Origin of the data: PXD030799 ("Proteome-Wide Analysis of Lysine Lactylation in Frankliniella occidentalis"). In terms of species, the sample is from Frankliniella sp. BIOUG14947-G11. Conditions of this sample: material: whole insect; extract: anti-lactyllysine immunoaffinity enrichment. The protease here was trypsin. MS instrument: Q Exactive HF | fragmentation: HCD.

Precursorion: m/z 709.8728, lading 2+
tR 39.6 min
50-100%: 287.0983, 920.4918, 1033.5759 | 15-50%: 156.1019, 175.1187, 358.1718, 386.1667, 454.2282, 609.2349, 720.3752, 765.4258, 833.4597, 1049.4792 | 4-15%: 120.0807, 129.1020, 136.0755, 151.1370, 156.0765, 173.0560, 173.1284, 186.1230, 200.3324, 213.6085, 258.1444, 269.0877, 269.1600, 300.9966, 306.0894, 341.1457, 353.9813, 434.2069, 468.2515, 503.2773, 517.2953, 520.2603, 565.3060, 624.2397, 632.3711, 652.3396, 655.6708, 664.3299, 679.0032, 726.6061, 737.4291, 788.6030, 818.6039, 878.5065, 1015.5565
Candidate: DGNVISIK[Lactyl]NHIH [0.90]
Elemental formula: C61H99N19O20
Monoisotopic mass: 1417.7314 Da
Error: -0.2 ppm
Matched intensity: 58%
Backbone bonds with an ion: 9 of 11
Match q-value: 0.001
Residues the ladder does not order: D1-G2, N9-H10
Ions assigned:
y7 920.49
b3 287.10
y8 1033.58
b4 386.17
a4 358.17
y5 720.38
y6 833.46
y1 156.08
y4 520.26
b3-H2O 269.09
int IK[Lactyl]NH 565.31
y8-H2O 1015.56
y8++ 517.30
b2 173.06
y2 269.16